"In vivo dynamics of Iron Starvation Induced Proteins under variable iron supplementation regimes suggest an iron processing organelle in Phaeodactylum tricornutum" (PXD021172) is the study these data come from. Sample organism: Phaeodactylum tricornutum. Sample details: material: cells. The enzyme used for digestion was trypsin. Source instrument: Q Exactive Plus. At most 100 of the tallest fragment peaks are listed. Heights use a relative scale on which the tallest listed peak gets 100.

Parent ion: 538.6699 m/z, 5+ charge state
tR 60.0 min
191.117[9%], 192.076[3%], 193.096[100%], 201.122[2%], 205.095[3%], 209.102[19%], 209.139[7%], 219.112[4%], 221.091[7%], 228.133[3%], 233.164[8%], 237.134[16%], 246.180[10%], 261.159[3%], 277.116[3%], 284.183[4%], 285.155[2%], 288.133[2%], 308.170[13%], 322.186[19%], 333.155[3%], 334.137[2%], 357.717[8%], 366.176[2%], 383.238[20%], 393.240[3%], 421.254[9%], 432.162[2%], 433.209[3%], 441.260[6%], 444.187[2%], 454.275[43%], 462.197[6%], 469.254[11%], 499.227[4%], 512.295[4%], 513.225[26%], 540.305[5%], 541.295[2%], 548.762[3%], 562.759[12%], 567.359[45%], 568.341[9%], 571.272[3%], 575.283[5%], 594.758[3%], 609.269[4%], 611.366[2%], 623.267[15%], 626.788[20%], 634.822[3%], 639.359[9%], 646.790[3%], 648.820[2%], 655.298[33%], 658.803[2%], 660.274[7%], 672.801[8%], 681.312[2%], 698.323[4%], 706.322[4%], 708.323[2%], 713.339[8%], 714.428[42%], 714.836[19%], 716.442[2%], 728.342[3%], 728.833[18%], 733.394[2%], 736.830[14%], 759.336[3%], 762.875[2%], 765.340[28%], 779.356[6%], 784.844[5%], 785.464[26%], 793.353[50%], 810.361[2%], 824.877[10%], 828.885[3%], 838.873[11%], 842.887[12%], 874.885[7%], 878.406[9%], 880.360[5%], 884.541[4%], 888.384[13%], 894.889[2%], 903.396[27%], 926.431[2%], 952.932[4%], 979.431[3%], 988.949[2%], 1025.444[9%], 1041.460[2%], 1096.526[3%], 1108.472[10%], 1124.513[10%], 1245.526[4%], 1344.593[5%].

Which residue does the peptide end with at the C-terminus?
The residue is lysine (K).

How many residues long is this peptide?
Number of residues: 23.

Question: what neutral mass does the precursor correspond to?
2688.313 Da, the result of (m/z minus 1.00728) times 5.

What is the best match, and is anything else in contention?
GYC[Carbamidomethyl]DRIDVEHVQGFEVAFLAHVK
How sure: 99%

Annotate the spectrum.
{"246.18": "y2", "383.24": "y3", "454.28": "y4", "567.36": "y5", "284.18": "y5^2", "714.43": "y6", "357.72": "y6^2", "785.46": "y7", "393.24": "y7^2", "221.09": "b2", "880.36": "b7", "979.43": "b8", "1108.47": "b9", "1245.53": "b10", "623.27": "b10^2", "1344.59": "b11", "672.80": "b11^2", "736.83": "b12^2", "838.87": "b14^2", "903.40": "b15^2", "952.93": "b16^2", "708.32": "b18^3", "894.89": "b15-NH3^2", "193.10": "a2", "191.12": "internal AF-CO", "205.10": "internal GF", "209.10": "internal AH", "209.14": "internal HV-CO", "219.11": "internal AF", "228.13": "internal VQ", "233.16": "internal FL-CO", "237.13": "internal HV", "261.16": "internal FL", "277.12": "internal FE", "285.16": "internal VQG", "308.17": "internal AHV", "322.19": "internal LAH", "333.16": "internal QGF", "334.14": "internal GFE", "366.18": "internal VEH", "421.25": "internal LAHV", "432.16": "internal C[Carbamidomethyl]DR", "433.21": "internal GFEV", "462.20": "internal QGFE", "469.25": "internal FLAH"}

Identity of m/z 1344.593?
The peak at m/z 1344.593 comes from b11, that is, the first 11 residues (GYCDRIDVEHV), charge 1+.

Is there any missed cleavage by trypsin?
Number missed: 1, directly after R5.

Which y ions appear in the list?
y2, y3, y4, y5, y6 and y7.